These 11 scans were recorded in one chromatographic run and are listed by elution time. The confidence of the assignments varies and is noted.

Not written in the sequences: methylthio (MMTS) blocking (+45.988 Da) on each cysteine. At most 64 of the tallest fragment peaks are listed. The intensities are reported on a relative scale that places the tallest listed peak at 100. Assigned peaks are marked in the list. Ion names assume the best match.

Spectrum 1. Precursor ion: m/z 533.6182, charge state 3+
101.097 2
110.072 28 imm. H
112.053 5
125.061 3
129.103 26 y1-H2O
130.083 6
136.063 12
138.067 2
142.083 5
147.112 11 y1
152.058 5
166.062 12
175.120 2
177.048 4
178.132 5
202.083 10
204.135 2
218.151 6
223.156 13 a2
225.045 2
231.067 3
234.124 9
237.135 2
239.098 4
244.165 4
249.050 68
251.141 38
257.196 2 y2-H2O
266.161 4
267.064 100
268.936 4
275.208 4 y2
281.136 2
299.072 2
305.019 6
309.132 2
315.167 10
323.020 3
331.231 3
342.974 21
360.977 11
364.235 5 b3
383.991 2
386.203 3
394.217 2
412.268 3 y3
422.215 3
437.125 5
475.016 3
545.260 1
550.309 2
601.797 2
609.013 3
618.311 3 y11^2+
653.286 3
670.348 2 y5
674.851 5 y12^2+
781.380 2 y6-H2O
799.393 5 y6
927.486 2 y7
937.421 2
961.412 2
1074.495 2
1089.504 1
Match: LHIGGGHKEEEHKK
ID confidence: 0.99
Other possibilities: none found

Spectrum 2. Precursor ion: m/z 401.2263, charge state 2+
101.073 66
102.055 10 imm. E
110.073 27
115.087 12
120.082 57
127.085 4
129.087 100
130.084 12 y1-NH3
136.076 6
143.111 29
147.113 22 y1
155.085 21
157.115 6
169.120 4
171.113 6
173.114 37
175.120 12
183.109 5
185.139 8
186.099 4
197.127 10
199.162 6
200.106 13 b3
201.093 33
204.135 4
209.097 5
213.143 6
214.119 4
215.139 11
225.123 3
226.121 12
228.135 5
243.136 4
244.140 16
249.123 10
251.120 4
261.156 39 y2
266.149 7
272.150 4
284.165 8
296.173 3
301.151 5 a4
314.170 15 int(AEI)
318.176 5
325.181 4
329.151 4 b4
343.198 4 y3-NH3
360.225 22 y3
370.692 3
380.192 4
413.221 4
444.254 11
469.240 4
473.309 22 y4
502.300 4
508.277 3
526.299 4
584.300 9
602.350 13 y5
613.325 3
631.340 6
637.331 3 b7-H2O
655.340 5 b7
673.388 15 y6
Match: GAAEIVNK
ID confidence: 0.95
Other possibilities: none found

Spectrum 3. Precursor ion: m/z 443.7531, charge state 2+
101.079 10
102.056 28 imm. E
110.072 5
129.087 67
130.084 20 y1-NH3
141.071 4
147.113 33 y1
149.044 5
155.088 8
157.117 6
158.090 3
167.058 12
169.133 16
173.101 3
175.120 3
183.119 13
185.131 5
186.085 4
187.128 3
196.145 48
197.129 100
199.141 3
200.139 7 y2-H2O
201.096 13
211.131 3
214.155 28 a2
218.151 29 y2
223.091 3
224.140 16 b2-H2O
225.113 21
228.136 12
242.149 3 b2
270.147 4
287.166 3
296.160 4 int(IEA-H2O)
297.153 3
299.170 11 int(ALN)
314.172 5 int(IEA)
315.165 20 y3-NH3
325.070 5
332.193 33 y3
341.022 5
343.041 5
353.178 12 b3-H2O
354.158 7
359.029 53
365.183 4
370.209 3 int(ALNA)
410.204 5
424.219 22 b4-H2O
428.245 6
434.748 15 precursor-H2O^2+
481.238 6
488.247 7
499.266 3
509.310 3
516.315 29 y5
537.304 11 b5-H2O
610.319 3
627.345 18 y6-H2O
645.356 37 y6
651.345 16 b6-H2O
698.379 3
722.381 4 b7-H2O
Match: QIEALNAK
ID confidence: 0.80
Other possibilities: other (0.20)

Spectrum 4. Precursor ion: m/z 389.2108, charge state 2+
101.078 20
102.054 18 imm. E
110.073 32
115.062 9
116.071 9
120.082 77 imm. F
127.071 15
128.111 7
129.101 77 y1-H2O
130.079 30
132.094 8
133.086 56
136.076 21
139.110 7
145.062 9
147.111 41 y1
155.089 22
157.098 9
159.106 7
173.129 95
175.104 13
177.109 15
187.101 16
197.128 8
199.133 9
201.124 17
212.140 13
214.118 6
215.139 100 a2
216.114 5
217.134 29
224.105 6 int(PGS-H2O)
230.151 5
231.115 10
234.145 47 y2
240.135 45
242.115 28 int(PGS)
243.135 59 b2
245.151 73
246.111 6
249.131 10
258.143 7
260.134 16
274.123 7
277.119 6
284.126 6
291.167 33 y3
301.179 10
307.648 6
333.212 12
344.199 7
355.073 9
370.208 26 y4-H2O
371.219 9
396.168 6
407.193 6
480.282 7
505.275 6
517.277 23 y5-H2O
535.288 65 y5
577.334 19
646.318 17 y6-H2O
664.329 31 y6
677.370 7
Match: IEFPGSK
ID confidence: 0.70
Other possibilities: other (0.30)

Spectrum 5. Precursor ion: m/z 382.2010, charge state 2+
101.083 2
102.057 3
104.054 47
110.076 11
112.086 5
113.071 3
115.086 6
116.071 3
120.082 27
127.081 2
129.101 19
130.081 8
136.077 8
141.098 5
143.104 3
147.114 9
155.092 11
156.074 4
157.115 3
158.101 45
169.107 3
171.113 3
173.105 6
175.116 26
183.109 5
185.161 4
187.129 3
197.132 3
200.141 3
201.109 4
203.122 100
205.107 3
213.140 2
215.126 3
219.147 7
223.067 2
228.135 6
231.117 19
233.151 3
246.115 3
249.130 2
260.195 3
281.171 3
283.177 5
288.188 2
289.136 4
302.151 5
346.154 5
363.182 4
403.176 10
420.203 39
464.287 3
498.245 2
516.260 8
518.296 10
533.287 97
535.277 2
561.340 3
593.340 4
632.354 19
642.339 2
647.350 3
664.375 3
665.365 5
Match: no confident match

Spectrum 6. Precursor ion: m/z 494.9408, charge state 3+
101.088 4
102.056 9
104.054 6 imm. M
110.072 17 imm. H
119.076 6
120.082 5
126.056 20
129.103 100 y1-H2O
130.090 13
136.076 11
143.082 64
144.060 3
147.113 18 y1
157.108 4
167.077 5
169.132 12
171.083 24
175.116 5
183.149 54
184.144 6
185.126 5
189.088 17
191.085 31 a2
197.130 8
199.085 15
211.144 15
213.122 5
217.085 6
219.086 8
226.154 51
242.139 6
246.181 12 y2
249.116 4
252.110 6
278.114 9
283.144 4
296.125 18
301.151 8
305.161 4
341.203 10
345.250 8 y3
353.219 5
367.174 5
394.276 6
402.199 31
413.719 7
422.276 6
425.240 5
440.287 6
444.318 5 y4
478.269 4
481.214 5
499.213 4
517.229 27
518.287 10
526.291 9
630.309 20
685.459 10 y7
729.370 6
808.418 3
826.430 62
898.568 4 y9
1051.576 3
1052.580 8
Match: SMTQHNVGALVVVK
ID confidence: 0.90
Other possibilities: none found

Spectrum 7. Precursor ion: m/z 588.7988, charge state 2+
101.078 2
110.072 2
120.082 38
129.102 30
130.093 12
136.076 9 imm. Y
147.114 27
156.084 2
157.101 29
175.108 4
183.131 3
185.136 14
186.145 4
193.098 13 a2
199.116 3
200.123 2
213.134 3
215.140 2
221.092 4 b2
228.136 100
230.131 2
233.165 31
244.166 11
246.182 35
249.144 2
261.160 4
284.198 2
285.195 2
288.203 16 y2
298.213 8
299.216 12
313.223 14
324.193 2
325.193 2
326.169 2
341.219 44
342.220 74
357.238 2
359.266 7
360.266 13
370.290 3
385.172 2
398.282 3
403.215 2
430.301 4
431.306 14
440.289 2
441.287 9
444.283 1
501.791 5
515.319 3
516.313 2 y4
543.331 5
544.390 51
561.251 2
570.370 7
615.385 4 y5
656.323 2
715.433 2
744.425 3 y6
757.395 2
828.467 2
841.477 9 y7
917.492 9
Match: GYDPEVIDIR
ID confidence: 0.80
Other possibilities: other (0.20)
Probable co-eluting peptide: FISDTVASLPK (2+), giving 147.11: y1, 244.17: y2, 261.16: b2, 444.28: y4, 515.32: y5, 715.43: y7, 917.49: y9

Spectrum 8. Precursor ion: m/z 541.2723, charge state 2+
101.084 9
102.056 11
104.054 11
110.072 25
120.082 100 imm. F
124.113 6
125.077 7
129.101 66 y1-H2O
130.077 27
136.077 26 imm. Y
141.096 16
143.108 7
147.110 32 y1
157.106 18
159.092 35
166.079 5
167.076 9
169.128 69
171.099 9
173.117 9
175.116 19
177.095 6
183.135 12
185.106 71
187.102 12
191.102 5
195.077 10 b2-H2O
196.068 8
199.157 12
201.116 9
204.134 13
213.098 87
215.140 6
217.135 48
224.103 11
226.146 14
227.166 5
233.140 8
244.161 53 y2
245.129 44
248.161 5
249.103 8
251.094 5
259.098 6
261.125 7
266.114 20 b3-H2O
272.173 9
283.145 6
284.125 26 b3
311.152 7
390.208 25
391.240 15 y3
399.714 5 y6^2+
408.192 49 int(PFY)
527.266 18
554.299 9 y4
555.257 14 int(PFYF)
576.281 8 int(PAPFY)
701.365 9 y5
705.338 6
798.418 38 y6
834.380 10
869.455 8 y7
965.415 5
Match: DPAPFYFPK
ID confidence: 0.98
Other possibilities: none found

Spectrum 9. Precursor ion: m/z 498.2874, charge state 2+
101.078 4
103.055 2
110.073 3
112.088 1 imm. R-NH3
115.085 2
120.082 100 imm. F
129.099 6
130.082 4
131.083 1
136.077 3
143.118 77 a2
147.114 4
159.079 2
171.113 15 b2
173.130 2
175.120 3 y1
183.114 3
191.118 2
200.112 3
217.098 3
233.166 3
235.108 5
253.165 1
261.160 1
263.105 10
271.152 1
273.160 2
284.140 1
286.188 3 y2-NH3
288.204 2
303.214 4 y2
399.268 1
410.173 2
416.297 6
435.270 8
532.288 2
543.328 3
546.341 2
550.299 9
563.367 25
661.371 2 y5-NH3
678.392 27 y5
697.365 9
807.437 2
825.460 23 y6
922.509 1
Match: VAFEFVKR
ID confidence: 0.35
Other possibilities: other (0.65)

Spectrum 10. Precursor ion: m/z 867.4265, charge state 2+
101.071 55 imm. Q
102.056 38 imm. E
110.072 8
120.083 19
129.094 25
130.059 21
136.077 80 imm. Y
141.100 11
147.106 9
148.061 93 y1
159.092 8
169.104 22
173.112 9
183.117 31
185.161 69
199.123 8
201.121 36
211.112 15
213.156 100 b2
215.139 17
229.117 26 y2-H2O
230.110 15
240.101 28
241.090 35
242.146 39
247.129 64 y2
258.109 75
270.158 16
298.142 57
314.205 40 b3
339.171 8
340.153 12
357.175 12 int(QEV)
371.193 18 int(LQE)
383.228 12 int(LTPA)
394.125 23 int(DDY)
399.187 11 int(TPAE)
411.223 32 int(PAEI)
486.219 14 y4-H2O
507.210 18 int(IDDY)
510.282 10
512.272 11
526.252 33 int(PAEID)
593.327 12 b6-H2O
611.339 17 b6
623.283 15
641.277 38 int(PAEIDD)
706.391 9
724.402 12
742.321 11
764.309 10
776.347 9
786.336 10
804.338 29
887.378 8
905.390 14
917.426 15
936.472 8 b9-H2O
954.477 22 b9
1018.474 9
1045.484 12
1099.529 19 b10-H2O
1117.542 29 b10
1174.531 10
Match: VLTPAEIDDYLQEVE
ID confidence: 0.95
Other possibilities: none found

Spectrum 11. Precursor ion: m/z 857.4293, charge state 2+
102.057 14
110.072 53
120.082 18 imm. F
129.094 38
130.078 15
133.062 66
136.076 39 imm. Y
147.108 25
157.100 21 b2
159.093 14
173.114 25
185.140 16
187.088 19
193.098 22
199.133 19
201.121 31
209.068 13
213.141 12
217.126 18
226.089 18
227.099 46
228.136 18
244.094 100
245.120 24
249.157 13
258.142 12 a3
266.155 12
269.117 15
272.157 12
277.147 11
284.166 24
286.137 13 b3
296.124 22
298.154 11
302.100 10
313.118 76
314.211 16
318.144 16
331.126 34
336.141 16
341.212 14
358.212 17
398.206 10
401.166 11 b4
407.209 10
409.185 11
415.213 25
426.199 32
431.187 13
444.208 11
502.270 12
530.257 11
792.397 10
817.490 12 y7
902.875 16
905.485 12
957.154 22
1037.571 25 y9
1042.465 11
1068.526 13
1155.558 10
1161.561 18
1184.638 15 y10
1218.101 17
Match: VGEDEFGYMLAEILK
ID confidence: 0.65
Other possibilities: other (0.35)

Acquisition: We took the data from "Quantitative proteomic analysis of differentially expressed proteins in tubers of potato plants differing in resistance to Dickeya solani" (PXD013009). Organism(s): Solanum tuberosum. Conditions of this sample: material: tuber tissue. Protease used: trypsin. For these measurements the instrument was Q Exactive.